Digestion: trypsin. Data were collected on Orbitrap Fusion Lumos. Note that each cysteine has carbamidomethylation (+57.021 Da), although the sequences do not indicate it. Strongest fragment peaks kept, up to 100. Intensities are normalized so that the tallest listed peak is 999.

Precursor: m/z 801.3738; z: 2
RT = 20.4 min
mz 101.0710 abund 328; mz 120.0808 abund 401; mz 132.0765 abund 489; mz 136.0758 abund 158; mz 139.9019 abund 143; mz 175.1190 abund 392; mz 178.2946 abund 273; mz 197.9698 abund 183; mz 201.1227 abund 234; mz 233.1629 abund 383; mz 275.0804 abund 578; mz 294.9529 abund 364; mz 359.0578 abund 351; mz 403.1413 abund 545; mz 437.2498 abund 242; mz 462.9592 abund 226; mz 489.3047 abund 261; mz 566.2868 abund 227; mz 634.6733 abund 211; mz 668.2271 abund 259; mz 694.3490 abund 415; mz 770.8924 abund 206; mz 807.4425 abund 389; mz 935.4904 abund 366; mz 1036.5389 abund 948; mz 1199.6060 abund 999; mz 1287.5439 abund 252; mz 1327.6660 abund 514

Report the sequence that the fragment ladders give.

The precursor appears at m/z 801.3738 with charge 2+; its neutral mass is 1600.733 Da.

y ladder, starting at 19.018 for water plus a proton, read from the C-terminus:
y1 175.1190: +156.1012 = R
y3 437.2498: +262.1308 = a gap that could be V + Y
y4 566.2868: +129.0370 = E
y5 694.3490: +128.0622 = Q
y6 807.4425: +113.0935 = L/I
y7 935.4904: +128.0479 = Q
y8 1036.5389: +101.0485 = T
y9 1199.6060: +163.0671 = Y
y10 1327.6660: +128.0600 = Q
Taking the last y ion from MH+ leaves 274.07 = a gap that could be C(+57.02) + N

b ladder (N-terminus first), start = proton (1.007):
b2 275.0804: +274.0731 = a gap that could be C(+57.02) + N
b3 403.1413: +128.0609 = Q

Reading, N- to C-terminus: [274.0731 Da]QYTQLQE[262.1308 Da]R (unresolved stretches are given as masses). Any L could be I.

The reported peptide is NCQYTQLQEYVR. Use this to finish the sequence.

- NC(cam): calculated 274.074, observed 274.0731
- YV: calculated 262.132, observed 262.1308
Its calculated mass is 1600.730 Da, and the precursor gives 1600.733.

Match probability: 99%
Peak labels: imm Q (101.07), imm Y (136.08), y1+ (175.12), b2+ (275.08), b3+ (403.14), y3+ (437.25), y4+ (566.29), y5+ (694.35), y6+ (807.44), y7+ (935.49), y8+ (1036.54), y9+ (1199.61), y10+ (1327.67)